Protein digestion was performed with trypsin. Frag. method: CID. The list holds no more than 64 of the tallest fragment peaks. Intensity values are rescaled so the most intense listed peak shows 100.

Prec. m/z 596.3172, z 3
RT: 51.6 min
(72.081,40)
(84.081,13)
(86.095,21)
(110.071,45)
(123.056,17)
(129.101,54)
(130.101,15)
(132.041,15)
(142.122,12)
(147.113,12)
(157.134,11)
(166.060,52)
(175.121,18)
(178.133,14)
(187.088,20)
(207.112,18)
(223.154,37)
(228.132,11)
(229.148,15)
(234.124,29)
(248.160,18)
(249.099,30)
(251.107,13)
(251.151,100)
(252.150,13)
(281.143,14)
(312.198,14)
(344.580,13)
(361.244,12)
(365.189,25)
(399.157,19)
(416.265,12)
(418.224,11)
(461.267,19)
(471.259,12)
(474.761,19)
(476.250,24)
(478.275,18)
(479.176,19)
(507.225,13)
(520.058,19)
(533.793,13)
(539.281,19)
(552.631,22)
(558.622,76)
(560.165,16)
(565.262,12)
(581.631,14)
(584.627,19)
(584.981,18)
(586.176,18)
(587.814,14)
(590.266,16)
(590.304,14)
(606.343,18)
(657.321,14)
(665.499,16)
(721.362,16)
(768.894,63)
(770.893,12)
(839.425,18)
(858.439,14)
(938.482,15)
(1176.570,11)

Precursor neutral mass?
Neutral mass: 1785.930 Da; formula: (m/z − 1.00728) × 3.

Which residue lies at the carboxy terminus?
Lysine [K].

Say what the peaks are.
72.081 (imm(V)) | 84.081 (imm(K-NH3)) | 86.095 (imm(L/I)) | 110.071 (imm(H)) | 129.101 (y1-H2O) | 147.113 (y1) | 223.154 (a2) | 248.160 (y2) | 251.151 (b2) | 361.244 (y3) | 365.189 (b3) | 474.761 (b9²⁺) | 478.275 (b4) | 479.176 (internal ESFD) | 533.793 (y9²⁺) | 539.281 (b10²⁺) | 558.622 (y15³⁺) | 590.304 (precursor-H2O³⁺) | 606.343 (b6) | 721.362 (b7) | 768.894 (y14²⁺) | 839.425 (y7) | 938.482 (y8)

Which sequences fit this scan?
{"IHNIAGDKVESFDLTK": "99%"}